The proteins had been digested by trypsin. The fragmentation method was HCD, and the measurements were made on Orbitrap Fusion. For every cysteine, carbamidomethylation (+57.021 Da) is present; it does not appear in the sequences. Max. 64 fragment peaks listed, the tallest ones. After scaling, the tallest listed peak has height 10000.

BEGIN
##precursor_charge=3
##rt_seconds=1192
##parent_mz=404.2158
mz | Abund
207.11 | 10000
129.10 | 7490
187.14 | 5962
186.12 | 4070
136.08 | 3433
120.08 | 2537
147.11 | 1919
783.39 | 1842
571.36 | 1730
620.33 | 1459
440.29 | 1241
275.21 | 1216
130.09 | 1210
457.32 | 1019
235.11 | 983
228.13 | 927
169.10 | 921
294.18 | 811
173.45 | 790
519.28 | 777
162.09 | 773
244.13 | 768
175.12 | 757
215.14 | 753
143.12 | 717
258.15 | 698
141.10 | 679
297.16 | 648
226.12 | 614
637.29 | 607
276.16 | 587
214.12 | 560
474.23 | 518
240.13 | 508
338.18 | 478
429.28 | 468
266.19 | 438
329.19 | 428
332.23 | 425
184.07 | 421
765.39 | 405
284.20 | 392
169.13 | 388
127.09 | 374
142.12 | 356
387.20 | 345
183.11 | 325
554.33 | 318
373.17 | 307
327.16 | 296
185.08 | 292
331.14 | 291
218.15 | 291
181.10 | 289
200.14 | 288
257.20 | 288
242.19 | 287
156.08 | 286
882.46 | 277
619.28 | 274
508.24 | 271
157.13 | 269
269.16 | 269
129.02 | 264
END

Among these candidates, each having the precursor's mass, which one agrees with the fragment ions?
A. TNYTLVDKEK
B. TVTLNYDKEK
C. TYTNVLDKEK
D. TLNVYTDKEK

Candidate D, TLNVYTDKEK.

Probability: 0.99
Fragment assignments: 147.11 y1; 276.16 y2; 519.28 y4; 620.33 y5; 783.39 y6; 882.46 y7; 215.14 b2; 329.19 b3; 129.10 y1-H2O; 130.09 y1-NH3; 258.15 y2-H2O; 765.39 y6-H2O; 187.14 a2; 373.17 DKE internal; 508.24 YTDK internal; 136.08 imm Y